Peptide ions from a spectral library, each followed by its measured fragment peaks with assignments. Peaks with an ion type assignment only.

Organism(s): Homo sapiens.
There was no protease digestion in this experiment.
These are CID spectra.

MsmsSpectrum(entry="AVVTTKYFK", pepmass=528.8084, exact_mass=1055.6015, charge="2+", peak_list=[(910.502,7,"b8"),(892.494,2,"b8-H2O"),(886.502,49,"y7"),(868.490,4,"y7-H2O"),(787.434,52,"y6"),(769.421,3,"y6-H2O"),(763.431,4,"b7"),(745.424,2,"b7-H2O"),(686.386,18,"y5"),(668.375,3,"y5-H2O"),(600.372,1,"b6"),(585.339,6,"y4"),(493.288,9,"y8++"),(457.244,10,"y3"),(454.265,5,"b5-H2O"),(443.754,100,"y7++"),(434.749,12,"y7-H2O++"),(394.220,5,"y6++"),(371.228,3,"b4"),(353.218,1,"b4-H2O"),(334.691,2,"y5-H2O++"),(294.180,3,"y2"),(270.181,6,"b3"),(201.123,3,"VT internal"),(173.128,2,"VT-CO internal"),(171.113,7,"b2"),(143.117,1,"a2")])
Confidence: 99%

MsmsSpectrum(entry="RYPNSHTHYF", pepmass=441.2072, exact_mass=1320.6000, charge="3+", peak_list=[(856.406,2,"b7"),(704.310,3,"y5"),(618.296,5,"b5"),(578.767,60,"b9++"),(567.255,9,"y4"),(531.266,11,"b4"),(497.235,100,"b8++"),(488.230,45,"b8-H2O++"),(378.182,7,"b6++"),(352.660,2,"y5++"),(329.148,36,"y2"),(320.172,5,"b2"),(166.086,10,"y1"),(136.075,19,"imm Y")])
Confidence: 99%